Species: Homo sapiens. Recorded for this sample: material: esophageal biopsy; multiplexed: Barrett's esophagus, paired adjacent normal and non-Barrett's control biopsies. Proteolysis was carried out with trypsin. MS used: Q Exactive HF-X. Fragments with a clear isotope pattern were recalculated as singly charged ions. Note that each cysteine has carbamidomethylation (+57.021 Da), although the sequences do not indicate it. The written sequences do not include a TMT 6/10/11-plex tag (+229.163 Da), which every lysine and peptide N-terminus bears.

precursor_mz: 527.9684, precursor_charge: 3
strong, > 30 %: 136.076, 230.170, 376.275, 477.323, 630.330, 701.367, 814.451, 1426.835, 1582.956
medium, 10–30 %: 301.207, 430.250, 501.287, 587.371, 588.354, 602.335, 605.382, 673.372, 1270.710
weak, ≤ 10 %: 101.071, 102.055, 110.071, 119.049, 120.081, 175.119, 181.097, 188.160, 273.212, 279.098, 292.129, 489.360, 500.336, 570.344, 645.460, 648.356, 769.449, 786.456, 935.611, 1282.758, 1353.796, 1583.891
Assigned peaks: 376.275 y1 +K; 477.323 y2 +T; 605.382 y3 +Q; 301.207 b1 +A; 430.250 b2 +E; 501.287 b3 +A; 630.330 b4 +E; 701.367 b5 +A; 814.451 b6 +L; 587.371 y3-H2O; 588.354 y3-NH3; 273.212 a1; 602.335 a4; 673.372 a5; 786.456 a6; 292.129 internal YQ; 101.071 imm. Q; 102.055 imm. E; 136.076 imm. Y; 230.170 intact tag
Peptide matches:
- AEAEALYQTK (very high, 99%)
PTMs: only the fixed ones; Formula: C65[13C]8H118N14[15N]2O22; Precursor error: +1.1 ppm; Backbone bonds with an ion: 9 of 9; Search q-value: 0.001; Observed mass: 1580.883 Da; Residues whose order the peaks leave open: none